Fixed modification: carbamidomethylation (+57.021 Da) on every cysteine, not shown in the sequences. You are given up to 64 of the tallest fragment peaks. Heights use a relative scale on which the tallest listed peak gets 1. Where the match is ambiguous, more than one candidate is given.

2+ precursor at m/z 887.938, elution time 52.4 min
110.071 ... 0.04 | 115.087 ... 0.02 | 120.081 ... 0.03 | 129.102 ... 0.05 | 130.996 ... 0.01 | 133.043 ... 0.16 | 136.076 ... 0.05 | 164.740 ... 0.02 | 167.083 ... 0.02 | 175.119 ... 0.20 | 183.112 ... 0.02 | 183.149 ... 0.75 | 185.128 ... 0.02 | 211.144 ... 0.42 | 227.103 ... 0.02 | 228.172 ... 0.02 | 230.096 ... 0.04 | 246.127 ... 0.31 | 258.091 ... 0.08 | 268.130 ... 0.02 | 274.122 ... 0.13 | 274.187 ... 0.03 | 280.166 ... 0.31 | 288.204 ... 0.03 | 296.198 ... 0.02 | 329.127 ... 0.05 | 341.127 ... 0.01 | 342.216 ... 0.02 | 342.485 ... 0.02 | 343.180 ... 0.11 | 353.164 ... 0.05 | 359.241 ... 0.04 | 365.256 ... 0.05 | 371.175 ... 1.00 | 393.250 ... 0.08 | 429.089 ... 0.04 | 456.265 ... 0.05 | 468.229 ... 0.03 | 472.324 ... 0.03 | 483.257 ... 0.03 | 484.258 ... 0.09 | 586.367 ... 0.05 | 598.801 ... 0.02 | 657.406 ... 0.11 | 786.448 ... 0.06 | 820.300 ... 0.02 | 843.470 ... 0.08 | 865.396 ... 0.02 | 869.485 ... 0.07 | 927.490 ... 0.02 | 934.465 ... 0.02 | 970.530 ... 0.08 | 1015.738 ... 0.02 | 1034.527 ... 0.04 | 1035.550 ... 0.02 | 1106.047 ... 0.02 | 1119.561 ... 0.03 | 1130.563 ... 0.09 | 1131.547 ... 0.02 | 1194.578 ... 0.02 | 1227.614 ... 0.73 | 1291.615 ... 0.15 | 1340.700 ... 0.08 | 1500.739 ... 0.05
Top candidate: PICLPCTM[+15.9949]EANLALR [0.99]
PTMs: oxidation on M8
Formula: C74H127N21O23S3
Intensity explained: 80%
Protein match: Complement C2 (C2, P06681)
Organism: Homo sapiens
Residues the ladder does not order: P1-I2, P5-C6, T7-M8
Peak annotations:
175.119  y1
288.204  y2
359.241  y3
472.324  y4
586.367  y5
657.406  y6
786.448  y7
1034.527  y9
1291.615  y11
211.144  b2
371.175  b3
484.258  b4
342.216  y3-NH3
869.485  y8-CH4SO
970.530  y9-CH4SO
1130.563  y10-CH4SO
1227.614  y11-CH4SO
1340.700  y12-CH4SO
1500.739  y13-CH4SO
353.164  b3-H2O
183.149  a2
343.180  a3
456.265  a4
185.128  internal-LA
230.096  internal-PC-CO
246.127  internal-IC-CO
258.091  internal-PC
274.122  internal-IC
133.043  immonium C(cam)

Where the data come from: Material from Homo sapiens was analysed. The sample: clinical group: histologically normal; time: adult; material: monocytes; extract: SDS-PAGE gel protein fractionation; method: gel fractionation, LTQ Orbitrap Velos; fraction: 22. The sample was digested using trypsin. Fragmentation | HCD.